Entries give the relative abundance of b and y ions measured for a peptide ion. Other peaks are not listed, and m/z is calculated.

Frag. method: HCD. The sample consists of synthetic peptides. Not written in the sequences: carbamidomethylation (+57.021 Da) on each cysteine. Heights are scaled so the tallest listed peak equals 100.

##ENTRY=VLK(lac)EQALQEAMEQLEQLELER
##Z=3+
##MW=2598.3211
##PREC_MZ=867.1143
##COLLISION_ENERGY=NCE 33
mz I(rel) ion
175.119 35 y1
213.160 7 b2
304.162 21 y2
330.190 2 y5^2
371.211 2 b6^2
413.276 23 b3
417.246 33 y3
427.753 12 b7^2
491.782 8 b8^2
542.318 11 b4
546.288 47 y4
556.303 26 b9^2
591.822 7 b10^2
659.372 34 y5
670.377 9 b5
741.414 47 b6
787.431 46 y6
854.498 32 b7
916.473 100 y7
982.557 12 b8
1029.557 58 y8
1111.599 17 b9
1157.616 41 y9
1182.636 19 b10
1286.659 39 y10
1313.677 3 b11
1417.699 24 y11
1488.736 9 y12
1617.779 6 y13

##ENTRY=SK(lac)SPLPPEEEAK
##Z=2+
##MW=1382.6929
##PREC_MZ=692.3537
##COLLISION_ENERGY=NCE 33
mz I(rel) ion
147.113 9 y1
218.150 3 y2
288.155 35 b2
347.193 2 y3
375.187 37 b3
400.195 13 y7^2
472.240 2 b4
585.324 2 b5
702.330 9 y6
799.383 100 y7
912.467 5 y8
1009.520 30 y9
1096.552 30 y10

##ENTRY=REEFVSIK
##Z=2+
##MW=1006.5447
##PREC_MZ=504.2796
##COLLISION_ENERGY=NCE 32
mz I(rel) ion
147.113 100 y1
260.197 22 y2
281.635 1 b4^2
286.151 6 b2
297.186 1 y5^2
331.169 6 b5^2
347.229 16 y3
361.708 2 y6^2
374.685 13 b6^2
415.194 9 b3
446.297 3 y4
562.262 16 b4
593.366 2 y5
661.330 29 b5
748.362 66 b6
851.451 3 y7
861.446 29 b7

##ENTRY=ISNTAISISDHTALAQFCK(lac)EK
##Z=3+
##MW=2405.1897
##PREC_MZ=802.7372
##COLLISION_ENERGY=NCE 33
mz I(rel) ion
147.113 56 y1
201.123 100 b2
276.155 26 y2
315.166 48 b3
416.214 22 b4
476.271 58 y3
487.251 49 b5
600.335 8 b6
803.880 11 y13^2
995.999 9 y17^2
1066.028 12 b19^2
1095.550 14 y8
1139.569 23 b11
1311.654 9 b13
1424.738 11 b14

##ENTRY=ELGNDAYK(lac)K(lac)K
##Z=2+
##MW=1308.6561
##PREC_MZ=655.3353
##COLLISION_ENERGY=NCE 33
mz I(rel) ion
147.113 33 y1
243.134 19 b2
300.155 3 b3
347.229 94 y2
391.226 2 y5^2
414.198 1 b4
547.345 90 y3
710.408 85 y4
781.445 61 y5
896.472 56 y6
1010.515 18 y7
1067.537 100 y8
1180.621 2 y9

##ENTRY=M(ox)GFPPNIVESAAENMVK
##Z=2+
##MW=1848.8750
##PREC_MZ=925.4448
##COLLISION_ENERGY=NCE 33
mz I(rel) ion
147.113 33 y1
205.064 45 b2
246.181 10 y2
352.133 74 b3
377.222 5 y3
491.265 8 y4
620.307 4 y5
691.344 11 y6
701.356 10 y13^2
749.882 100 y14^2
762.381 5 y7
849.413 14 y8
872.433 7 b8
978.456 21 y9
1077.525 25 y10
1190.609 9 y11
1304.651 11 y12
1401.704 21 y13
1498.757 58 y14

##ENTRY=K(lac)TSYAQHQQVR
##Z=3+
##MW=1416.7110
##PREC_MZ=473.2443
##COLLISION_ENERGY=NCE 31
mz I(rel) ion
175.119 30 y1
276.637 1 b4^2
302.171 26 b2
312.155 1 b5^2
334.185 30 y5^2
389.203 23 b3
398.215 10 y6^2
402.246 28 y3
433.733 40 y7^2
444.714 2 b7^2
508.743 2 b8^2
515.265 32 y8^2
530.305 57 y4
552.266 5 b4
558.781 100 y9^2
572.773 1 b9^2
609.305 76 y10^2
623.304 3 b5
667.363 66 y5
751.362 2 b6
795.422 26 y6
866.459 26 y7
888.421 1 b7
1016.480 1 b8
1029.522 4 y8
1116.554 1 y9

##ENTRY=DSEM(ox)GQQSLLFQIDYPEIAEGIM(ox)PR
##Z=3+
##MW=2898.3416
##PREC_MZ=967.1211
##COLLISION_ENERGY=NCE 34
mz I(rel) ion
175.119 17 y1
203.066 3 b2
272.172 35 y2
332.109 16 b3
419.207 23 y3
479.144 12 b4
532.291 5 y4
564.790 10 y10^2
589.313 40 y5
646.321 3 y11^2
664.224 13 b6
718.355 23 y6
789.392 56 y7
792.283 13 b7
879.315 10 b8
902.476 28 y8
992.399 17 b9
1031.519 16 y9
1105.483 20 b10
1128.572 100 y10
1252.551 6 b11
1291.635 16 y11
1406.662 25 y12
1519.746 5 y13

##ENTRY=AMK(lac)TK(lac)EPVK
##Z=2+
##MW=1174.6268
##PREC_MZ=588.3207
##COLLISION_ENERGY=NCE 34
mz I(rel) ion
147.113 35 y1
203.085 11 b2
246.181 6 y2
343.234 62 y3
352.686 1 b5^2
403.201 21 b3
472.277 13 y4
487.282 19 y7^2
504.249 2 b4
552.802 6 y8^2
672.393 36 y5
773.440 100 y6
833.407 1 b6
973.556 77 y7
1104.597 3 y8